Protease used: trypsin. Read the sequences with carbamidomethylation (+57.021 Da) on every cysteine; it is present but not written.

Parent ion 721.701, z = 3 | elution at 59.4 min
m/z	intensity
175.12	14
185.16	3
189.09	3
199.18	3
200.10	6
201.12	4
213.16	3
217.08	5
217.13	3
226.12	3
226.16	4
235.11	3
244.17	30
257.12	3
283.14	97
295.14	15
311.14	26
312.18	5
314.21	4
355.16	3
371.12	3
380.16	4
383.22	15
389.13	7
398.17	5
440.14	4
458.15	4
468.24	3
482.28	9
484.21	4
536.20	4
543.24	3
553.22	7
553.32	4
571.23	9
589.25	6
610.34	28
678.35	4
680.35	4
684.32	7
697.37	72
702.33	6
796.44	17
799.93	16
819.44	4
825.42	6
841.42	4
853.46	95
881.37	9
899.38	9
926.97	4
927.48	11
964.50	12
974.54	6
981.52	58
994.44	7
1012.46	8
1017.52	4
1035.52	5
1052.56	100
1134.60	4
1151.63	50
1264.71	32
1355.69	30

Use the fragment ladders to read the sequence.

The precursor m/z of 721.701 at charge 3+ translates to a neutral mass of 2162.081 Da.

Reading the y ions from the C-terminus, with water plus a proton (19.018) as the start:
y1 175.12: +156.10 = R
y2 312.18: +137.06 = H
y3 383.22: +71.04 = A
y4 482.28: +99.06 = V
y5 553.32: +71.04 = A
y6 610.34: +57.02 = G
y7 697.37: +87.03 = S
y8 796.44: +99.07 = V
y9 853.46: +57.02 = G
y10 981.52: +128.06 = Q
y11 1052.56: +71.04 = A
y12 1151.63: +99.07 = V
y13 1264.71: +113.08 = L/I
The last y ion falls 898.38 short of MH+, which corresponds to an unassigned stretch

b series from the N-terminal end, starting value H+ (1.007):
b2 311.14: +310.13 = a gap consistent with F + Y
b3 398.17: +87.03 = S
b? 899.38: +501.21 = an unassigned stretch
b? 1012.46: +113.08 = L/I

These singly charged ions give only part of the sequence: {310.13}S{501.21}LVAQGVSGAVAHR. Leu and Ile weigh the same, so both are written L.

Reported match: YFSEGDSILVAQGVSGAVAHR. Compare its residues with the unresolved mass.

- YF: calculated 310.132, observed 310.13
- EGDSI: calculated 501.207, observed 501.21
The whole peptide comes to 2162.076 Da, against 2162.081 measured.

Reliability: almost certain, 99%
Fragment assignments: y1 175.12, internal-LV-CO 185.16, internal-SE-CO 189.09, internal-AQ 200.10, internal-SI 201.12, internal-LV 213.16, internal-SE 217.08, internal-FS 235.11, internal-AQG 257.12, a2 283.14, b2 311.14, y2 312.18, internal-SIL 314.21, b3-H2O 380.16, y3 383.22, internal-SEGD 389.13, b3 398.17, y4 482.28, y5 553.32, y6 610.34, y7-NH3 680.35, y7 697.37, y8 796.44, y9 853.46, b8-H2O 881.37, b8 899.38, y10-NH3 964.50, y10 981.52, b9-H2O 994.44, b9 1012.46, y11-NH3 1035.52, y11 1052.56, y12-NH3 1134.60, y12 1151.63, y13 1264.71